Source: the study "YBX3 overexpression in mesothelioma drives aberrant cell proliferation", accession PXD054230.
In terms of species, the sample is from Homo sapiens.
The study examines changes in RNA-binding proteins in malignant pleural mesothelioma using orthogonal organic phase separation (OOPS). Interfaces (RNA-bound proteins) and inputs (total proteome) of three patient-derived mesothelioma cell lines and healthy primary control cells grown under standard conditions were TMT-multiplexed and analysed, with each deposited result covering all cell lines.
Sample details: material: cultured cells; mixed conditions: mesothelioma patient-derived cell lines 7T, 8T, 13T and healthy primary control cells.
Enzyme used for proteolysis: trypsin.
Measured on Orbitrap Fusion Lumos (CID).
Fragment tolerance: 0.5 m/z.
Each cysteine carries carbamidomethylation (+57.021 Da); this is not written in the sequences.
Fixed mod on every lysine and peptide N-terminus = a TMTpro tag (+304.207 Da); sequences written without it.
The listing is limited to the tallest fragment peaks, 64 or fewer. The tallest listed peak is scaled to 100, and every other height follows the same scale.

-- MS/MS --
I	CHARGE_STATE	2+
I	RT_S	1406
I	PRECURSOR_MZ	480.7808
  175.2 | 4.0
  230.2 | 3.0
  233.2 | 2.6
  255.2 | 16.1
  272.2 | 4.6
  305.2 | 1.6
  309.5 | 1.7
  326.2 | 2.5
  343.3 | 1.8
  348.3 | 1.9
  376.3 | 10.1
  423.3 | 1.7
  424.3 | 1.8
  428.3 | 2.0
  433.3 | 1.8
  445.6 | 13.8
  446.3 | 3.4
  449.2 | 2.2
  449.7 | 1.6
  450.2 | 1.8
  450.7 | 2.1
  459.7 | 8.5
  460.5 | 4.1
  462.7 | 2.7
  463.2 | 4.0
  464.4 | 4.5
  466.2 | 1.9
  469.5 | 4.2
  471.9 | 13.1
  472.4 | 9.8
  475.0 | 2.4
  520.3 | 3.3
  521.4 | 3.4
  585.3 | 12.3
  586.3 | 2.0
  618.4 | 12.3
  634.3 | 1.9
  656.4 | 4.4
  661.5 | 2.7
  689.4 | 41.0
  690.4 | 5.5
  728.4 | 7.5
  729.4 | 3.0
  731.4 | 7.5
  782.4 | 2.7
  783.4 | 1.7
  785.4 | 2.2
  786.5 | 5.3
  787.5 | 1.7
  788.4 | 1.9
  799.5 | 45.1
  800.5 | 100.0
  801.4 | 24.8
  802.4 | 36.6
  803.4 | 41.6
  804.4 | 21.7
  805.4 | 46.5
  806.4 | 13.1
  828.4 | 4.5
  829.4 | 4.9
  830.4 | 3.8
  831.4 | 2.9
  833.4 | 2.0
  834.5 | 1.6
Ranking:
1) AGGQAPR (95%)
Molecular formula: C34[13C]7H70N12[15N]2O12 | Calculated monoisotopic mass: 959.5473 Da | Mass error: -0.3 ppm | Intensity explained: 22% | Bonds covered: 4 of 6 | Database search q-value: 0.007 | Protein match: Proline and serine-rich protein 2 (PROSER2, Q86WR7) | Protein's organism: Homo sapiens | Measured neutral mass: 959.547 Da
Assigned peaks:
  175.2 y1
  255.2 y2-NH3
  272.2 y2
  326.2 y3-NH3
  343.3 y3
  376.3 b1
  471.9 parent-H2O 2+
  585.3 y6
  586.3 y6 isotope
  618.4 b4
  689.4 b5
  690.4 b5 isotope
  786.5 b6
  787.5 b6 isotope